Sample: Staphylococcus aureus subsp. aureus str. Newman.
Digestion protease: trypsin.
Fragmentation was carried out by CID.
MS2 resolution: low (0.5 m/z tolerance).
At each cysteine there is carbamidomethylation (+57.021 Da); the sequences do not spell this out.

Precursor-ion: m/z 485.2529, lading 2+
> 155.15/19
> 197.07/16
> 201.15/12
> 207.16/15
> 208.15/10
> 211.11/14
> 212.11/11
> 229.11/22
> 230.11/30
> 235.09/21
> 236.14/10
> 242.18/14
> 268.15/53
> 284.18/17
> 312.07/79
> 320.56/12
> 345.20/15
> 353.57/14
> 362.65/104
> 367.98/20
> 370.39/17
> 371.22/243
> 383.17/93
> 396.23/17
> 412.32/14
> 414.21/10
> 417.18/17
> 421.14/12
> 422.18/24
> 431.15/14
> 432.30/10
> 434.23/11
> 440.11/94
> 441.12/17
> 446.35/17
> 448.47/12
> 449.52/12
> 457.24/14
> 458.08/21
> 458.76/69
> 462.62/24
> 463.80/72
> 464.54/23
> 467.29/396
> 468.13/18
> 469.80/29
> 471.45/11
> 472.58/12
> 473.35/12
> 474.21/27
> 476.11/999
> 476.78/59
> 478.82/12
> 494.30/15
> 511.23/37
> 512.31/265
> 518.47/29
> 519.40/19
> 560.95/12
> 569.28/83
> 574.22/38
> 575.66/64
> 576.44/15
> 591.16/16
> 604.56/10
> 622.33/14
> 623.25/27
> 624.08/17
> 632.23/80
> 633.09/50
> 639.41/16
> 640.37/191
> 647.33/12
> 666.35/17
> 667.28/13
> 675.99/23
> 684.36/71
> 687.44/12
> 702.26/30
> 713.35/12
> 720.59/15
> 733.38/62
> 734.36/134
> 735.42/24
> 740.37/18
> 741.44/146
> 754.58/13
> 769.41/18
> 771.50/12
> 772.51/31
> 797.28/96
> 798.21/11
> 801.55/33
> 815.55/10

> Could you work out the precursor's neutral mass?
The value is 968.491 Da, the product of (m/z − 1.00728) and 2.

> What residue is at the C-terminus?
The residue is lysine (K).

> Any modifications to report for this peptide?
Yes. To be listed: a heavy SILAC label on K8.

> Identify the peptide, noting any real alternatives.
1. EVTQEDLK(+8) | very strong, 99%

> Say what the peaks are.
y2 268.15
y3 383.17
y4 512.31
y5 640.37
y6 741.44
y6++ 371.22
b2 229.11
b6 702.26
y5-NH3 623.25
b4-H2O 440.11
b5-H2O 569.28
b6-H2O 684.36
b7-H2O 797.28
parent-H2O++ 476.11
b4-H2O iso1 441.12
b7-H2O iso1 798.21

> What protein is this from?
Alkyl hydroperoxide reductase C (ahpC, P0A0B5), residues 25 to 32.

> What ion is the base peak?
m/z: 476.11 | Ion: parent-H2O++ | Description: the whole peptide after loss of water